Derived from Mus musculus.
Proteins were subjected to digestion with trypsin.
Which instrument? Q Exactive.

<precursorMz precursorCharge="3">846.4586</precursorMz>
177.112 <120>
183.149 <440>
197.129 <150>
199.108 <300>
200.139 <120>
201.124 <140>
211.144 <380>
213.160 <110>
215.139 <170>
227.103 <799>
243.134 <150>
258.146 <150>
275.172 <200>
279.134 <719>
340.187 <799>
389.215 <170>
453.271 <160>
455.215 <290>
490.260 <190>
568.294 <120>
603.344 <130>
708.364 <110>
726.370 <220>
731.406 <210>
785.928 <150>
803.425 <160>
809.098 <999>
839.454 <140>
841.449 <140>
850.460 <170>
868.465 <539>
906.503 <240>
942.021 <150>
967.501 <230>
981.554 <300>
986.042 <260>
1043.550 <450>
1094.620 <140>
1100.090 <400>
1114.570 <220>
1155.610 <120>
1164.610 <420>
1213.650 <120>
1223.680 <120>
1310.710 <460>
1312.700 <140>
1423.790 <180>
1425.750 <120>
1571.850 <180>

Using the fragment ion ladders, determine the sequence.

Charge 3+ and m/z 846.4586 put the neutral mass of the precursor at 2536.354 Da.

Start at 19.018 (water plus a proton) and follow the y series from the C-terminus:
y2 275.172: +256.154 = a mass that would fit K + Q
y3 389.215: +114.043 = N
y4 490.260: +101.045 = T
y5 603.344: +113.084 = L/I
y6 731.406: +128.062 = Q
y7 868.465: +137.059 = H
y8 981.554: +113.089 = L/I
y9 1094.620: +113.066 = L/I
y10 1223.680: +129.060 = E
y11 1310.710: +87.030 = S
y12 1423.790: +113.080 = L/I
Final y -> MH+: 1113.57 = a stretch of undetermined residues

The b-ion series, read from the N-terminus, with a start of 1.007 (one proton):
b2 211.144: +210.137 = a mass that would fit L/I + P
b3 340.187: +129.043 = E
b4 453.271: +113.084 = L/I
b5 568.294: +115.023 = D
b7 726.370: +158.076 = a mass that would fit A + S, or G + T
b8 839.454: +113.084 = L/I
b9 967.501: +128.047 = Q
b10 1114.570: +147.069 = F

Together the steps give <gap 210.137>ELD<gap 158.076>LQFLSELLHQLTN<gap 256.154>, with each open stretch written as its mass. Mass does not tell L from I, so L stands for either.

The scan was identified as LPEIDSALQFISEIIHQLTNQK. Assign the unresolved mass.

210.137 Da is LP, whose residues add up to 210.137.
158.076 Da is SA, whose residues add up to 158.069.
256.154 Da is QK, whose residues add up to 256.154.
Peptide mass: 2536.354 Da (calculated).

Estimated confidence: 98%
Matched peaks:
275.172	y_2+
389.215	y_3+
490.260	y_4+
603.344	y_5+
731.406	y_6+
868.465	y_7+
981.554	y_8+
1094.620	y_9+
1223.680	y_10+
1310.710	y_11+
1423.790	y_12+
785.928	y_13++
906.503	y_15++
942.021	y_16++
211.144	b_2+
340.187	b_3+
453.271	b_4+
568.294	b_5+
726.370	b_7+
839.454	b_8+
967.501	b_9+
1114.570	b_10+
258.146	y_2-NH3+
850.460	y_7-H2O+
841.449	y_14-NH3++
1155.610	y_20-NH3++
708.364	b_7-H2O+
1425.750	b_13-H2O+
183.149	a_2+
197.129	LT-H2O internal
199.108	PE-CO internal
201.124	IS internal
215.139	LT internal
227.103	PE internal
243.134	EI internal
455.215	PEID internal